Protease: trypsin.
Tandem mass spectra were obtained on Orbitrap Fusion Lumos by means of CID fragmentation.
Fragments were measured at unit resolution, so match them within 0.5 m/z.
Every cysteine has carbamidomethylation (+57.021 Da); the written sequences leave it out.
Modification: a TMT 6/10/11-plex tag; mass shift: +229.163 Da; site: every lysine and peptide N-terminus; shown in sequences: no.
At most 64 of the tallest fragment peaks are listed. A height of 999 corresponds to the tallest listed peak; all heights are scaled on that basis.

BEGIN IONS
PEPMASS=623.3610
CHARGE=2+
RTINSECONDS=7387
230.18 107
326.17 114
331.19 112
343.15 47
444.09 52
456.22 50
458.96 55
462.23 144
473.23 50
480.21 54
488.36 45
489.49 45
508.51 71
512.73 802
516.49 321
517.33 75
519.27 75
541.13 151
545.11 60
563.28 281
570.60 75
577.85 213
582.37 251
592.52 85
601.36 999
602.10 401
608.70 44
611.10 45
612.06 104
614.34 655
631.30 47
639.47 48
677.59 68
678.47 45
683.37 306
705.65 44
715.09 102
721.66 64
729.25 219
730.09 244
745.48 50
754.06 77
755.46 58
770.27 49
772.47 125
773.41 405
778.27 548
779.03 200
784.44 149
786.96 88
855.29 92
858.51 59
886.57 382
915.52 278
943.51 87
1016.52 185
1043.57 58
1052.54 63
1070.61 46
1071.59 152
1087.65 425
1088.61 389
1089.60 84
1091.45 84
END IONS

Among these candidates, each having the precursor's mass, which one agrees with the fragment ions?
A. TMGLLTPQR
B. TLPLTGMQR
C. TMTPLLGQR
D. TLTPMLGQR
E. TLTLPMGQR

TMTPLLGQR (C).

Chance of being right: 99%
Peak identities: 614.34 is precursor-H2O++ | 773.41 is b5+ | 886.57 is b6+ | 683.37 is y6+ | 563.28 is b3+ | 915.52 is y8+ | 1071.59 is b8+ | 784.44 is y7+ | 462.23 is b2+ | 331.19 is b1+ | 943.51 is b7+ | 858.51 is a6+ | 755.46 is b5-H2O+ | 1043.57 is a8+ | 473.23 is y4+ | 456.22 is y4-NH3+ | 745.48 is a5+ | 343.15 is y3-NH3+